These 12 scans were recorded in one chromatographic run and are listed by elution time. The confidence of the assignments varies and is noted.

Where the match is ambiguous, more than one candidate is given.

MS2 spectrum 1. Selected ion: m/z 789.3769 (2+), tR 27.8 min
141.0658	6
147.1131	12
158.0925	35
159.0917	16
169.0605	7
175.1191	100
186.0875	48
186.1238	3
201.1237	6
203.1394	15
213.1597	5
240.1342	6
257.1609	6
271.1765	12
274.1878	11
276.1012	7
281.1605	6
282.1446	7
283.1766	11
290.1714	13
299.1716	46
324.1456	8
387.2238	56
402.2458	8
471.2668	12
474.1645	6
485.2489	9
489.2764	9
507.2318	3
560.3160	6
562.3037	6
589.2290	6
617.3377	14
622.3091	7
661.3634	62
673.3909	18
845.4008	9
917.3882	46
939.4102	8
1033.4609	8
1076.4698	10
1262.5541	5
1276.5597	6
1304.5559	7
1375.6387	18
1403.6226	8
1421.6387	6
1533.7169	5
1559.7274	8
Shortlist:
- NALWHTGDTASQVR and a sodium ion in place of a proton (+21.982 Da), position not fixed by the fragments (probable, 90%)
Assigned peaks: 158.0925 a2, 159.0917 imm. W, 169.0605 b2-NH3, 175.1191 y1, 186.0875 b2, 257.1609 y2-NH3, 271.1765 a3, 274.1878 y2, 281.1605 b3-H2O, 282.1446 b3-NH3, 299.1716 b3, 324.1456 int WH, 402.2458 y3, 471.2668 y4-H2O, 485.2489 b4, 489.2764 y4, 560.3160 y5, 622.3091 b5, 661.3634 y6, 917.3882 b8, 939.4102 y9-NH3, 1076.4698 y10-NH3, 1262.5541 y11-NH3, 1304.5559 b12, 1375.6387 y12-NH3, 1403.6226 b13

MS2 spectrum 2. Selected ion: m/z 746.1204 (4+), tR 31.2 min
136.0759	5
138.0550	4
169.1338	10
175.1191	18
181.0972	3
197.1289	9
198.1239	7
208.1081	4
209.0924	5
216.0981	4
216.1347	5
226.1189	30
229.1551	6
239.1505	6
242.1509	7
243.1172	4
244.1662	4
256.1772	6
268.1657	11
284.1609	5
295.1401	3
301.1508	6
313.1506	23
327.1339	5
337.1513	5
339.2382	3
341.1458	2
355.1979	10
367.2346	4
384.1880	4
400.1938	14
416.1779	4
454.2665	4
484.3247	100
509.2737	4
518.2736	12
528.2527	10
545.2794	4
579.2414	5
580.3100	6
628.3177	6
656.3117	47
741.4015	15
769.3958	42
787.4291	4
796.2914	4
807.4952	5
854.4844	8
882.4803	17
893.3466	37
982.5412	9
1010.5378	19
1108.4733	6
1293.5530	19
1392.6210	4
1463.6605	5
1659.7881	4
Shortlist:
- RQDQQIIQPQSPVAVGQSKPGC[+57.0215]YDN[-17.0265]GK (likely, 70%)
- anything else (unlikely, 30%)
Assigned peaks: 136.0759 imm. Y, 268.1657 int PVA, 284.1609 int SPV, 295.1401 int PQS-H2O, 301.1508 y3, 313.1506 int PQS, 355.1979 int SPVA, 367.2346 int PVAV, 400.1938 b3, 416.1779 y4, 509.2737 int PQSPV, 528.2527 b4, 579.2414 y5, 580.3100 int PQSPVA, 628.3177 a5, 656.3117 b5, 741.4015 a6, 769.3958 b6, 796.2914 y7, 854.4844 a7, 882.4803 b7, 893.3466 y8, 982.5412 a8, 1010.5378 b8, 1108.4733 y10, 1293.5530 y12, 1392.6210 y13, 1463.6605 y14, 1659.7881 y16

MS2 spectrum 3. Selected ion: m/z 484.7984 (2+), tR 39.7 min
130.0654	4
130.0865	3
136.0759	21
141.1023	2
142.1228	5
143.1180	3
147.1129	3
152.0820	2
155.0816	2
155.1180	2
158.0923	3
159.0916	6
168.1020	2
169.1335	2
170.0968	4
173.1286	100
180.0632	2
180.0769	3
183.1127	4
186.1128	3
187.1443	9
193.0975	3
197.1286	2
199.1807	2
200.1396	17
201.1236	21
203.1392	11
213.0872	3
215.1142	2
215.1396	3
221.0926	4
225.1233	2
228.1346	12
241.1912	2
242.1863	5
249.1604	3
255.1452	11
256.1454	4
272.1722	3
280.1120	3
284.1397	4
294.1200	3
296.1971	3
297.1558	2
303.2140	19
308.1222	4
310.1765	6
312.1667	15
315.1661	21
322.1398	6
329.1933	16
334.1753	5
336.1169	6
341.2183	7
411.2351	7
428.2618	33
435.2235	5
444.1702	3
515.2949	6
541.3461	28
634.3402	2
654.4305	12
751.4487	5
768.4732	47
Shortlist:
- SINLIVGPR (confident, 99%)
Assigned peaks: 155.0816 int GP, 158.0923 y1-NH3, 173.1286 a2, 183.1127 b2-H2O, 200.1396 int IN-CO, 201.1236 b2, 228.1346 int IN, 255.1452 y2-NH3, 272.1722 y2, 297.1558 b3-H2O, 312.1667 y3-NH3, 315.1661 b3, 329.1933 y3, 341.2183 int INL, 411.2351 y4-NH3, 428.2618 y4, 541.3461 y5, 654.4305 y6, 751.4487 y7-NH3, 768.4732 y7

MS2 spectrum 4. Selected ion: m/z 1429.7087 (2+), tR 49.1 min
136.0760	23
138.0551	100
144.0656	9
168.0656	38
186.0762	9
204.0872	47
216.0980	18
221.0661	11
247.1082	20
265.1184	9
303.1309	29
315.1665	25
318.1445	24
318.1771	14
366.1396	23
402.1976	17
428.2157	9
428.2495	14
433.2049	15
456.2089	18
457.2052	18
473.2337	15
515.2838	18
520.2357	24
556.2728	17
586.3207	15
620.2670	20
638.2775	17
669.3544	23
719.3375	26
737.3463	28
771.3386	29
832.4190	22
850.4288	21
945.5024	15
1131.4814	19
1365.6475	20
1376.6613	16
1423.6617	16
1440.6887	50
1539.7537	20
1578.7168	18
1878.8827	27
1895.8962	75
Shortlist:
- YTASSQVLLPSGDVPLVC[+57.0215]TVNHSN[+0.9840]GNK (probable, 90%)
Assigned peaks: 136.0760 imm. Y, 216.0980 int SQ, 247.1082 b2-H2O, 265.1184 b2, 303.1309 int SSQ, 315.1665 int SQV, 318.1445 b3-H2O, 318.1771 y3, 402.1976 int SSQV, 428.2495 int SQVL, 433.2049 y4, 456.2089 int PSGDV, 520.2357 y5, 620.2670 b6-H2O, 638.2775 b6, 719.3375 b7-H2O, 737.3463 b7, 771.3386 y7, 832.4190 b8-H2O, 850.4288 b8, 945.5024 b9-H2O, 1131.4814 y10, 1423.6617 y13-NH3, 1440.6887 y13, 1539.7537 y14, 1895.8962 y18

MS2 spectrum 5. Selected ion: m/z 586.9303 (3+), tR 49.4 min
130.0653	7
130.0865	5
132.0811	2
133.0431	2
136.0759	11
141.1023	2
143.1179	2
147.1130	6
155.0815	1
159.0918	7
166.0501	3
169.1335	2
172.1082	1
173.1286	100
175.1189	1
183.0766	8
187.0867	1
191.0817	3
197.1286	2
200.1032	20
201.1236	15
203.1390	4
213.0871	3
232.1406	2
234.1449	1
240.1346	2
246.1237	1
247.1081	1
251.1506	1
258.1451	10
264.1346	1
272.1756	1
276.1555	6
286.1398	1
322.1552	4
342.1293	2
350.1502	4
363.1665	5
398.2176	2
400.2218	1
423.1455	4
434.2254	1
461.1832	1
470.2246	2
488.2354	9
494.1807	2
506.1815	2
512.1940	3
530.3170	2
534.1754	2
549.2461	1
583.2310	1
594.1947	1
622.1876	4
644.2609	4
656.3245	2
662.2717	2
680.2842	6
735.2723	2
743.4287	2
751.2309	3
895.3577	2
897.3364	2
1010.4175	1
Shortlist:
- SIAQYWLGC[+57.0215]PAPDEK + an aluminium ion in place of three protons (+23.958 Da) (site open) (probable, 90%)
Assigned peaks: 130.0865 y1-NH3, 133.0431 imm. C(cam), 136.0759 imm. Y, 147.1130 y1, 159.0918 imm. W, 172.1082 int AQ-CO, 173.1286 a2, 200.1032 int AQ, 201.1236 b2, 258.1451 y2-H2O, 276.1555 y2, 322.1552 int YW-CO, 350.1502 int YW, 363.1665 int AQY, 400.2218 b4, 494.1807 y4-H2O, 512.1940 y4, 534.1754 int PAPD[+23.9581]E, 549.2461 int AQYW, 583.2310 y5, 662.2717 y6-H2O, 680.2842 y6, 897.3364 y8, 1010.4175 y9

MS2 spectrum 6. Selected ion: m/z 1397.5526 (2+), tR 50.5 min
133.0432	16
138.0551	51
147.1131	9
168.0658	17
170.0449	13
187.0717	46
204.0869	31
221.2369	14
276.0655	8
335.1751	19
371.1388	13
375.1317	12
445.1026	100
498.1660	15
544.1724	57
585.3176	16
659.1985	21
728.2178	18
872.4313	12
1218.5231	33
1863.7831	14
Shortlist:
- C[+39.9949]DGEVDC[+57.0215]ITGEDEIGC[+57.0215]EGTEHLGMK (unlikely, 30%)
- anything else (likely, 70%)
Assigned peaks: 133.0432 imm. C(cam), 147.1131 y1, 187.0717 int GE, 276.0655 int DC[+57.0215], 335.1751 y3, 375.1317 int VDC[+57.0215], 445.1026 b4, 544.1724 b5, 585.3176 y5, 659.1985 b6, 872.4313 y8, 1218.5231 y11

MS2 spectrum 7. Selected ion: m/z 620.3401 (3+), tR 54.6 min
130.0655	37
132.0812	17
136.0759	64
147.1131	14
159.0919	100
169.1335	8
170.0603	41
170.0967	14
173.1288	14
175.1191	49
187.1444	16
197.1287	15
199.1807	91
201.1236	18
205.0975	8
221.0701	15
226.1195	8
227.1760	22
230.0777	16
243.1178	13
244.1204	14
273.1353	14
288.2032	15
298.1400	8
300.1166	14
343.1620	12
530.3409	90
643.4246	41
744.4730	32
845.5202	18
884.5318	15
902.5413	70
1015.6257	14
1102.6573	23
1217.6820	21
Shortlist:
- LLDNWDSLGTTLGK[+57.0215]LR (likely, 75%)
- anything else (unlikely, 25%)
Assigned peaks: 159.0919 imm. W, 173.1288 int SL-CO, 175.1191 y1, 199.1807 a2, 201.1236 int SL, 227.1760 b2, 230.0777 int DN, 288.2032 y2, 343.1620 int LDN, 530.3409 y4, 643.4246 y5, 744.4730 y6, 845.5202 y7, 884.5318 y8-H2O, 902.5413 y8, 1015.6257 y9, 1102.6573 y10, 1217.6820 y11

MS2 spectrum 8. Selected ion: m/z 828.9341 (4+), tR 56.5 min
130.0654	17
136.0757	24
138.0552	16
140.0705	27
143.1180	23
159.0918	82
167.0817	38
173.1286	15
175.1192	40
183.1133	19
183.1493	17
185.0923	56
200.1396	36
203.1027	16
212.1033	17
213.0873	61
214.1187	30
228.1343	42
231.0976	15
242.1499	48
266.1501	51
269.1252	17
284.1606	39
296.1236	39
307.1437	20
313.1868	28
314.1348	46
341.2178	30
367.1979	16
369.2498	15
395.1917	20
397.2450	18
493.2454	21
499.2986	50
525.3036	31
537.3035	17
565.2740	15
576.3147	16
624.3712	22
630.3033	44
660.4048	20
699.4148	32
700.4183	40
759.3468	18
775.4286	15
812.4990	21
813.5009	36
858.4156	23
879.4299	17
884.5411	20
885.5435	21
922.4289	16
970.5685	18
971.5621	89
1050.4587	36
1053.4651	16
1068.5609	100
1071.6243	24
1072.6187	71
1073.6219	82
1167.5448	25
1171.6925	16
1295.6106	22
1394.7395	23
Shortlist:
- ETWTGH[+57.0215]IGEVQPSVLQVVNLPIVEHSVC[+57.0215]K (unlikely, 25%)
- ETWTGHIGE[+57.0215]VQPSVLQVVNLPIVEHSVC[+57.0215]K (unlikely, 5%)
- anything else (likely, 70%)
Positional isomers that this scan does not fully resolve.
Assigned peaks (best match): 159.0918 imm. W, 203.1027 a2, 213.0873 b2-H2O, 231.0976 b2, 266.1501 int PSV-H2O, 284.1606 int PSV, 307.1437 y2, 313.1868 int VVN, 341.2178 int VLQ, 397.2450 int PSVL, 493.2454 y4, 525.3036 int PSVLQ, 576.3147 int PIVEH, 624.3712 int PSVLQV, 630.3033 y5, 759.3468 y6, 858.4156 y7, 1050.4587 b9-H2O, 1068.5609 y9, 1167.5448 b10, 1295.6106 b11, 1394.7395 y12

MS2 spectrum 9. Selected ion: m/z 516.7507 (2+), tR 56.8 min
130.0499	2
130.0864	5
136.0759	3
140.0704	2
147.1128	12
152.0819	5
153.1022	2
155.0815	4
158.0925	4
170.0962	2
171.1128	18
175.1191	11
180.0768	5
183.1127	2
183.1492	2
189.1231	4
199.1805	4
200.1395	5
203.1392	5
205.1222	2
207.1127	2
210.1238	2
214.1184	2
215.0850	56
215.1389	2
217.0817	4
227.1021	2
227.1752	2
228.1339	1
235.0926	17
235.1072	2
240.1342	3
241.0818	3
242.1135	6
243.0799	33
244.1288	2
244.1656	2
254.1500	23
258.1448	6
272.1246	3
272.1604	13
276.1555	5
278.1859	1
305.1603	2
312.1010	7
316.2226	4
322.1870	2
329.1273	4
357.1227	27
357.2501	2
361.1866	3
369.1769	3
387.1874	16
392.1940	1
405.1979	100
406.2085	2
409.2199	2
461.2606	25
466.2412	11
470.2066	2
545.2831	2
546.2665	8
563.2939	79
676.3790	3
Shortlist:
- C[+39.9949]VNLPGSFR (likely, 75%)
- anything else (unlikely, 25%)
Assigned peaks: 155.0815 int PG, 158.0925 y1-NH3, 175.1191 y1, 200.1395 int NL-CO, 207.1127 int SF-CO, 214.1184 int VN, 215.0850 a2, 228.1339 int NL, 235.1072 int SF, 242.1135 int PGS, 243.0799 b2, 305.1603 y2-NH3, 322.1870 y2, 329.1273 a3, 357.1227 b3, 392.1940 y3-NH3, 409.2199 y3, 466.2412 y4, 470.2066 b4, 545.2831 y5-H2O, 546.2665 y5-NH3, 563.2939 y5, 676.3790 y6

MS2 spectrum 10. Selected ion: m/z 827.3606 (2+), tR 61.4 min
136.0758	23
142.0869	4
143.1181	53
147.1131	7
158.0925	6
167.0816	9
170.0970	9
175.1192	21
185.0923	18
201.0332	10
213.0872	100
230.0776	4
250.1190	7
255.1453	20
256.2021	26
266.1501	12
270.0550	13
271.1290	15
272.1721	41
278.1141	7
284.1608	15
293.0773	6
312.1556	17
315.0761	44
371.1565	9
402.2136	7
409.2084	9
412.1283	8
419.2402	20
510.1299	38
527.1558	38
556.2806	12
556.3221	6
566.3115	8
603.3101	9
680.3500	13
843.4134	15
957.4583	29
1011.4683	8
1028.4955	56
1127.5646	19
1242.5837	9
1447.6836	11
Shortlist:
- C[+39.9949]GNPDVANYNFFPR (likely, 75%)
- anything else (unlikely, 25%)
Assigned peaks: 136.0758 imm. Y, 158.0925 y1-NH3, 175.1192 y1, 185.0923 int PD-CO, 201.0332 b2, 213.0872 int PD, 250.1190 int NY-CO, 255.1453 y2-NH3, 272.1721 y2, 278.1141 int NY, 312.1556 int PDV, 315.0761 b3, 402.2136 y3-NH3, 412.1283 b4, 419.2402 y3, 510.1299 b5-NH3, 527.1558 b5, 566.3115 y4, 680.3500 y5, 843.4134 y6, 957.4583 y7, 1011.4683 y8-NH3, 1028.4955 y8, 1127.5646 y9, 1242.5837 y10

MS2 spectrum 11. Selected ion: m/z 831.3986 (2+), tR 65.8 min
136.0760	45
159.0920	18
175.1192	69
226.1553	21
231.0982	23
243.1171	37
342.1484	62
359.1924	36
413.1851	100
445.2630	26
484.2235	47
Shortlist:
- C[+39.9949]VVAAFWADVDNRR (possible, 40%)
- anything else (possible, 60%)
Assigned peaks: 159.0920 imm. W, 175.1192 y1, 342.1484 b3, 413.1851 b4, 445.2630 y3, 484.2235 b5

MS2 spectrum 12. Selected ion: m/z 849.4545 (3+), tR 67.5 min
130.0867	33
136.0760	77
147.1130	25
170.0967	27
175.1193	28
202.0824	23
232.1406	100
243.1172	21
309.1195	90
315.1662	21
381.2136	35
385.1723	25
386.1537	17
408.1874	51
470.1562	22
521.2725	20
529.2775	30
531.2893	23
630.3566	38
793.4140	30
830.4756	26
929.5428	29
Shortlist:
- NSITLTNLNPGTEYVVSIVALN[+0.9840]GR (probable, 90%)
Assigned peaks: 136.0760 imm. Y, 175.1193 y1, 202.0824 b2, 232.1406 y2, 315.1662 b3, 385.1723 int PGTE, 531.2893 y5, 830.4756 y8, 929.5428 y9

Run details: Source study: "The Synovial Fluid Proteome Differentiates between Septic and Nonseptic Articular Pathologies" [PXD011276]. Sample: Equus caballus. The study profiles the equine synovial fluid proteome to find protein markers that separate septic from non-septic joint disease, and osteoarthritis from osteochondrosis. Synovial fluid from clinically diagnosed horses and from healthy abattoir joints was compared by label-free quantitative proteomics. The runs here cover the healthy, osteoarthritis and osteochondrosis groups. Recorded for this sample: material: synovial fluid; health: osteoarthritis; extract: ProteoMiner low-abundance protein enrichment, on-bead tryptic digest. The sample was digested using trypsin. Acquired on Q Exactive.